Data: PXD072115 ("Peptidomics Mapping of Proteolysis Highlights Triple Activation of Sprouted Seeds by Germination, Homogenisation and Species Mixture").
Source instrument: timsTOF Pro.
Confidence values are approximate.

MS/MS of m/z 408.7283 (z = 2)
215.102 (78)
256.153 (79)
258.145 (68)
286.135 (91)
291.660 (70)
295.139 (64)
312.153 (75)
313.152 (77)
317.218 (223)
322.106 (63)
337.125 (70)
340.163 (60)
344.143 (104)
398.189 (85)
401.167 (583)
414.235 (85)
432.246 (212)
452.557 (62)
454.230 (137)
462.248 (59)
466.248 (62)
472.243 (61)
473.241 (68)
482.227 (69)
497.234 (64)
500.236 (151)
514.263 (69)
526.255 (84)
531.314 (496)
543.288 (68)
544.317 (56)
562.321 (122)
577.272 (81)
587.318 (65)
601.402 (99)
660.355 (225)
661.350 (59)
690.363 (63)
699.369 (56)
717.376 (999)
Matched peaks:
* 215.102 = internal VD
* 258.145 = a3
* 286.135 = b3
* 317.218 = y3
* 344.143 = internal EVD
* 401.167 = internal GEVD
* 414.235 = y4-H2O
* 432.246 = y4
* 472.243 = a5
* 482.227 = b5-H2O
* 500.236 = b5
* 531.314 = y5
* 660.355 = y6
* 699.369 = y7-H2O
* 717.376 = y7
Call: VGEVDVAK, probability 99%
PTMs: none; Chemical formula: C35H61N9O13; Precursor error: +3.9 ppm; Share of listed intensity explained: 65%; Bond coverage: 5 of 7; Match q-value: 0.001; From protein: Uncharacterized protein LOC101495759 (LOC101495759, A0A1S2XUE3); Measured neutral mass: 815.442 Da